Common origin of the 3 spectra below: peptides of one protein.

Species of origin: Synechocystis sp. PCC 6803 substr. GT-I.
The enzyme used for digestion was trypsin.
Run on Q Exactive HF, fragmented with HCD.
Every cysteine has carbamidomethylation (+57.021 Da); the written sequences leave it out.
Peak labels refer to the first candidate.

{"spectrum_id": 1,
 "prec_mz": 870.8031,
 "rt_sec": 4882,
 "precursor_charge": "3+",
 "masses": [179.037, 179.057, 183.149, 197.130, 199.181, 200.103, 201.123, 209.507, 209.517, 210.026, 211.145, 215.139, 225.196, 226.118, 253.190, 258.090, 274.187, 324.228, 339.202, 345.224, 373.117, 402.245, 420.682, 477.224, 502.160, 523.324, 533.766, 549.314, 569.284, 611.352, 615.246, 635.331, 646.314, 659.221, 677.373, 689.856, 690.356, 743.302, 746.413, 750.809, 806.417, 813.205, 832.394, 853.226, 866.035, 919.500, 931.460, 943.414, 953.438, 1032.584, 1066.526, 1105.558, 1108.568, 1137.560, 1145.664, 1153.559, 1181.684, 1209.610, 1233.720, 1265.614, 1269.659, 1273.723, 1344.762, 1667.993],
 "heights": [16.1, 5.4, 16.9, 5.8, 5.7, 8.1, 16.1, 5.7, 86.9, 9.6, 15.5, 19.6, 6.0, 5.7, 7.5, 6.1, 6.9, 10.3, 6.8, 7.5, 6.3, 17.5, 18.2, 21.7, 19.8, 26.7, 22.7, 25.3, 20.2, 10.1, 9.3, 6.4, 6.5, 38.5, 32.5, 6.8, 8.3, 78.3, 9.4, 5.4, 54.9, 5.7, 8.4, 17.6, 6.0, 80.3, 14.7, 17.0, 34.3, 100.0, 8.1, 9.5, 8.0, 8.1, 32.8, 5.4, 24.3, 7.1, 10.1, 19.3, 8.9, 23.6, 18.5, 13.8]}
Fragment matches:
| m/z | ion |
|---|---|
| 274.187 | y2 |
| 345.224 | y3 |
| 402.245 | y4 |
| 549.314 | y5 |
| 677.373 | y6 |
| 806.417 | y7 |
| 919.500 | y8 |
| 1032.584 | y9 |
| 1145.664 | y10 |
| 1273.723 | y11 |
| 1344.762 | y12 |
| 1667.993 | y15 |
| 201.123 | b2 |
| 943.414 | b8 |
| 1153.559 | b10 |
| 324.228 | int PLL |
| 339.202 | int LQP |
| 373.117 | int PCD |
| 502.160 | int PCDE |
| 523.324 | int PLLAQ |
| 615.246 | int PCDEL |
| 743.302 | int PCDELQ |
Shortlist:
* SIPCDELQPLLAQILIEQFGAVR: secure

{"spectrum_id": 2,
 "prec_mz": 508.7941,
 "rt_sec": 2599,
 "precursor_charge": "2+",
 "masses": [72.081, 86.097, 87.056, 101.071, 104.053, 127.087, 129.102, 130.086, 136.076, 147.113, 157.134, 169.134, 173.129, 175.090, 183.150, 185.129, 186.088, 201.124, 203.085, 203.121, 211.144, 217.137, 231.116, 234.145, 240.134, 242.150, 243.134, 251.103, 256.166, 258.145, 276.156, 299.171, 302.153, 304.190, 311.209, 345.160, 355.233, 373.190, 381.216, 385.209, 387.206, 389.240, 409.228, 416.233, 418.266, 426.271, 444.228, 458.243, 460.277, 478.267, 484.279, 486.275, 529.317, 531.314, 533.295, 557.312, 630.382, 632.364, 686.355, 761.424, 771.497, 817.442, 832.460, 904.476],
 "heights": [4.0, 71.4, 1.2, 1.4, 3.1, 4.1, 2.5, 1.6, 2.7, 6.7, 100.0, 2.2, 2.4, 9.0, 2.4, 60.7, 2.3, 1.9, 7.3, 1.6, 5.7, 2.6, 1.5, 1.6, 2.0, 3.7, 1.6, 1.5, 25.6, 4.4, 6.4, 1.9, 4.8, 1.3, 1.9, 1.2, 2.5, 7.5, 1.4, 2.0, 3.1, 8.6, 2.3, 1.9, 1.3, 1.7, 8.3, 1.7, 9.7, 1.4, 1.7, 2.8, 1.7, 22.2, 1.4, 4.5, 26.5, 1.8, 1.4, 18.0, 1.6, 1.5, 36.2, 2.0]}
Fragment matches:
| m/z | ion |
|---|---|
| 147.113 | y1 |
| 276.156 | y2 |
| 389.240 | y3 |
| 460.277 | y4 |
| 531.314 | y5 |
| 630.382 | y6 |
| 761.424 | y7 |
| 381.216 | y7^2 |
| 832.460 | y8 |
| 185.129 | b2 |
| 256.166 | b3 |
| 387.206 | b4 |
| 486.275 | b5 |
| 557.312 | b6 |
| 129.102 | y1-H2O |
| 130.086 | y1-NH3 |
| 258.145 | y2-H2O |
| 157.134 | a2 |
| 529.317 | a6 |
| 175.090 | int AM-CO |
| 203.085 | int AM |
| 203.121 | int MV-CO |
| 231.116 | int MV |
| 242.150 | int VAA |
| 243.134 | int LE |
| 302.153 | int AMV |
| 355.233 | int VAAL |
| 373.190 | int AMVA |
| 385.209 | int AALE |
| 72.081 | immonium V |
| 86.097 | immonium L/I |
| 104.053 | immonium M |
Shortlist:
* ALAMVAALEK: secure

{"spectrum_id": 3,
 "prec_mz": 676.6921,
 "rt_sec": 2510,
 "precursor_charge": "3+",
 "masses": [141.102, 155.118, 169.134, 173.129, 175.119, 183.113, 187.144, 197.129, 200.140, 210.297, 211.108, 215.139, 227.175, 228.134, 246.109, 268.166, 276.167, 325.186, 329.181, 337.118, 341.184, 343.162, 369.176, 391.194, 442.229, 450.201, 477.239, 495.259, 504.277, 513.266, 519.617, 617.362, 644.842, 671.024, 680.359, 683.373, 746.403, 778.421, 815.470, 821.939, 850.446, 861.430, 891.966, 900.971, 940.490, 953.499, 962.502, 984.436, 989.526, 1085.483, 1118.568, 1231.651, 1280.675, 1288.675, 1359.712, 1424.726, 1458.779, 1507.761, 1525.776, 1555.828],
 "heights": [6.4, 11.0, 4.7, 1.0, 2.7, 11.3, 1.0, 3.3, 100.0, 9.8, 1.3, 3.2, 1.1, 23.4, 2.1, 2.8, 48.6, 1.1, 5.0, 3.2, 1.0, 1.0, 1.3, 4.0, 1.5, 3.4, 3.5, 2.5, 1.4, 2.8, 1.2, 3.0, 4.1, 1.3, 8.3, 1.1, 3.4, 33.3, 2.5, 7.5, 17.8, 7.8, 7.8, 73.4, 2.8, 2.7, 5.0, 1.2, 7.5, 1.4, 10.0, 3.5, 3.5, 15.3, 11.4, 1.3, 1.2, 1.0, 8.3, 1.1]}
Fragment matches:
| m/z | ion |
|---|---|
| 175.119 | y1 |
| 276.167 | y2 |
| 391.194 | y3 |
| 504.277 | y4 |
| 617.362 | y5 |
| 746.403 | y6 |
| 861.430 | y7 |
| 989.526 | y8 |
| 1118.568 | y9 |
| 1231.651 | y10 |
| 1288.675 | y11 |
| 644.842 | y11^2 |
| 1359.712 | y12 |
| 680.359 | y12^2 |
| 1458.779 | y13 |
| 1555.828 | y14 |
| 778.421 | y14^2 |
| 821.939 | y15^2 |
| 850.446 | y16^2 |
| 900.971 | y17^2 |
| 228.134 | b2 |
| 329.181 | b3 |
| 891.966 | y17-H2O^2 |
| 211.108 | b2-NH3 |
| 369.176 | b4-NH3 |
| 1507.761 | b15-NH3 |
| 200.140 | a2 |
| 169.134 | int PV-CO |
| 187.144 | int IT-CO |
| 197.129 | int PV |
| 215.139 | int IT |
| 227.175 | int LI |
| 246.109 | int TGS |
| 268.166 | int PVA |
| 325.186 | int PVAG |
| 341.184 | int GSPV |
| 343.162 | int TGSP |
Shortlist:
* NITGSPVAGLEKDELIDTR: secure

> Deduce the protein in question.
Ferredoxin--nitrite reductase (nirA, Q55366).

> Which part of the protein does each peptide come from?
NITGSPVAGLEKDELIDTR (130-148), ALAMVAALEK (405-414), SIPCDELQPLLAQILIEQFGAVR (479-501).

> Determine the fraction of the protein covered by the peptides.
Of 502 residues, they cover 52 (10%).